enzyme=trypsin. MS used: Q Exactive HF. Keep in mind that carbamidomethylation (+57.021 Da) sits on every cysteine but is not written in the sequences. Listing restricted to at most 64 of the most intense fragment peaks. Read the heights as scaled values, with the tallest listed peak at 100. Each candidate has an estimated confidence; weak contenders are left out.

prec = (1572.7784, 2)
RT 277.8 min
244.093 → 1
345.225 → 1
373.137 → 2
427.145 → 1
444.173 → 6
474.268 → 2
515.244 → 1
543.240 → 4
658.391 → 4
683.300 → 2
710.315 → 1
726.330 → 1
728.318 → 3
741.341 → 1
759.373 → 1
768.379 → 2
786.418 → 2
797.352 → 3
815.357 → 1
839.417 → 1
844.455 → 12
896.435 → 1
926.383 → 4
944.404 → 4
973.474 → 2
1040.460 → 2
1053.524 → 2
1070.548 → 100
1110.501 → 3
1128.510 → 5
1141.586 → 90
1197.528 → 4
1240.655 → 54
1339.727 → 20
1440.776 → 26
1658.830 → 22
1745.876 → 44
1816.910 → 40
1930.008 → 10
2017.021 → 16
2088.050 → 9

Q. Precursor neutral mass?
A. The m/z less the proton mass (1.00728), all multiplied by 2, is 3143.542 Da.

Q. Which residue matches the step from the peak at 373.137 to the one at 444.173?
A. The two peaks differ by 71.036; this matches alanine (A), residue mass 71.037.

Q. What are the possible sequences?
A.
  NEEAVGQSELASLASSMTVVAPEGEALEVAR (confident, 99%)

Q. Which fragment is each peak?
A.
  345.225 y3
  474.268 y4
  658.391 y6
  844.455 y8
  1070.548 y10
  1141.586 y11
  1240.655 y12
  1339.727 y13
  1440.776 y14
  786.418 y15++
  1658.830 y16
  1745.876 y17
  1816.910 y18
  1930.008 y19
  2017.021 y20
  2088.050 y21
  244.093 b2
  373.137 b3
  444.173 b4
  543.240 b5
  728.318 b7
  815.357 b8
  944.404 b9
  1128.510 b11
  1053.524 y10-NH3
  427.145 b4-NH3
  710.315 b7-H2O
  797.352 b8-H2O
  926.383 b9-H2O
  1040.460 b10-NH3
  1110.501 b11-H2O
  1197.528 b12-H2O
  515.244 a5

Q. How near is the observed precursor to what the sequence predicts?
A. theoretical_mz=1572.7719; error=+4.1 ppm.

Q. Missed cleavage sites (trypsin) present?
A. There are none.